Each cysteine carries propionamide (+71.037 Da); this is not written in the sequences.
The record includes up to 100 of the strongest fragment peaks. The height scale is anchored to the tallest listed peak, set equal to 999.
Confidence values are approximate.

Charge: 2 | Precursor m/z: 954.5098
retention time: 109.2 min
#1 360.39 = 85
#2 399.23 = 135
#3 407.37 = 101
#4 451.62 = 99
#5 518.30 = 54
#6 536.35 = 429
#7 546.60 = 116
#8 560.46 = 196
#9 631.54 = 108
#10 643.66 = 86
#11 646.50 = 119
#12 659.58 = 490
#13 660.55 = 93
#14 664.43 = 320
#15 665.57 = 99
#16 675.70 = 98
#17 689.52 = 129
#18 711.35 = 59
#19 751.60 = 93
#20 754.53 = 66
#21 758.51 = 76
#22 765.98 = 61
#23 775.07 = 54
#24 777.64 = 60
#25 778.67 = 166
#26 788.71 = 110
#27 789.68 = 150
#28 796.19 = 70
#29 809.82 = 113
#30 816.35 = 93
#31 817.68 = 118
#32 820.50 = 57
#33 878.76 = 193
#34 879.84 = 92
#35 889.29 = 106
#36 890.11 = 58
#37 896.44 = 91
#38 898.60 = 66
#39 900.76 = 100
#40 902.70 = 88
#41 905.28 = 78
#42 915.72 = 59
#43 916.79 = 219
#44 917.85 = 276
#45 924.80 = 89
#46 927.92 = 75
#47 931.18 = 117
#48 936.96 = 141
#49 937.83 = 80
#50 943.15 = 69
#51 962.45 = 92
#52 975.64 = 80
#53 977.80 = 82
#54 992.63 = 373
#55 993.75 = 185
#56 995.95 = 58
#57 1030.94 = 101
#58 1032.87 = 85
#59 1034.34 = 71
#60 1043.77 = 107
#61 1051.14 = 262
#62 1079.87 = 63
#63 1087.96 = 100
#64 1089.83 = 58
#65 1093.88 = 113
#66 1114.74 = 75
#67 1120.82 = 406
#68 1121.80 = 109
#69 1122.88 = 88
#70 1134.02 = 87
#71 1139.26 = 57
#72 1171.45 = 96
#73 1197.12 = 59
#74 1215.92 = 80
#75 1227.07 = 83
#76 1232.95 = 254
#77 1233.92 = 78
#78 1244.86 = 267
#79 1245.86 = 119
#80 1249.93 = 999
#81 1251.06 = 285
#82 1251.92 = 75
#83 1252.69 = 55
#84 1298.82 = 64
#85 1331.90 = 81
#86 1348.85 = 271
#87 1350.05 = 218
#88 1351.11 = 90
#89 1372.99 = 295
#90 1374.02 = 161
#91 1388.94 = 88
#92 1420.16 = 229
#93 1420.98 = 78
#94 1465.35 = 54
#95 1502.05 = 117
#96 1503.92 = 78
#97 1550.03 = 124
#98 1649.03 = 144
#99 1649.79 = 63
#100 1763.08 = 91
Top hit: LFVEAVEQNTLQEFLK
Certainty: near certain
Modifications: none; Chemical formula: C88H138N20O27; Calculated monoisotopic mass: 1907.0040 Da; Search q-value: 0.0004; Protein match: SH3 domain-binding glutamic acid-rich-like protein 3 (SH3BGRL3, Q9H299); Residues the ladder does not order: L1-V3, L15-K16
Peak identities:
ion	m/z
b3	360.39
y3	407.37
y4	536.35
b5	560.46
a6	631.54
y5-18	646.50
b6	659.58
b6 iso1	660.55
y5	664.43
y5 iso1	665.57
y13^2+	775.07
y6	777.64
b7	788.71
y7	878.76
y7 iso1	879.84
b8-18	898.60
b8	916.79
y8-17	975.64
y8	992.63
y8 iso1	993.75
b10-17	1114.74
y9	1120.82
y9 iso1	1121.80
b11	1244.86
b11 iso1	1245.86
y10	1249.93
y10 iso1	1251.06
y11-17	1331.90
y11	1348.85
y11 iso1	1350.05
b12	1372.99
b12 iso1	1374.02
y12	1420.16
y12 iso1	1420.98
b13	1502.05
b14	1649.03

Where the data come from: Sample: Homo sapiens. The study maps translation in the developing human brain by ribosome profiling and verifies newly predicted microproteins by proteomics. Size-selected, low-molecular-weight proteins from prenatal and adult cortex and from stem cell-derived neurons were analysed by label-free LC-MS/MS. Recorded for this sample: material: neurons. The digestion used trypsin. Setup: LTQ Orbitrap Velos, CID. Fragments were measured at unit resolution, so match them within 0.5 m/z.